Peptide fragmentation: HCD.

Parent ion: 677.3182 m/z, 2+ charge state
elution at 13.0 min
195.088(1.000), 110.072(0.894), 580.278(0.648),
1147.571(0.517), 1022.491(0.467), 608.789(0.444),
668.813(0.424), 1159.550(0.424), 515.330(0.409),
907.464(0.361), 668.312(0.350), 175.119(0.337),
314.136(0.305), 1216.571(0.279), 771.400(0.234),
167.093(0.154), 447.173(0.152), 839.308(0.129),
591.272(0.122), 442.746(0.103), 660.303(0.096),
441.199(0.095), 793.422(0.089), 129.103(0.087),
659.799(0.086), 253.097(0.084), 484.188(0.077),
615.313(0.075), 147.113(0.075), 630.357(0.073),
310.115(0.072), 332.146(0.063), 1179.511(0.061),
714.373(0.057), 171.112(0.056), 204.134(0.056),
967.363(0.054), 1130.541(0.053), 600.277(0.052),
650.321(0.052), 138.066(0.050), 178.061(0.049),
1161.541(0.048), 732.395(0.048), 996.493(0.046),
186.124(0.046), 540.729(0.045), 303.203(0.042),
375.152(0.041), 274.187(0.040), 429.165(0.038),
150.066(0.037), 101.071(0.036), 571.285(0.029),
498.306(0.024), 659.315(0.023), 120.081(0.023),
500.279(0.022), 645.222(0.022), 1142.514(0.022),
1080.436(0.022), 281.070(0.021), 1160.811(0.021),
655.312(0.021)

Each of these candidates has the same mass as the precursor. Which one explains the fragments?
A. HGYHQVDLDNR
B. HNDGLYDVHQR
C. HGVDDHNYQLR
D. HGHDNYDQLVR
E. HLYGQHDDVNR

It's D: HGHDNYDQLVR.

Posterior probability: 0.99
Annotated peaks:
101.071,Q immonium
110.072,H immonium
167.093,a2
175.119,y1
195.088,b2
274.187,y2
310.115,int GHD
314.136,b3-H2O
332.146,b3
429.165,b4-H2O
447.173,b4
484.188,b8++
498.306,y4-NH3
515.330,y4
540.729,b9++
580.278,y9++
600.277,y10-NH3++
608.789,y10++
630.357,y5
668.312,prec-H2O++
668.813,prec-H2O++ isotope
793.422,y6
839.308,b7
907.464,y7
967.363,b8
1022.491,y8
1142.514,y9-NH3
1159.550,y9
1179.511,b10
1216.571,y10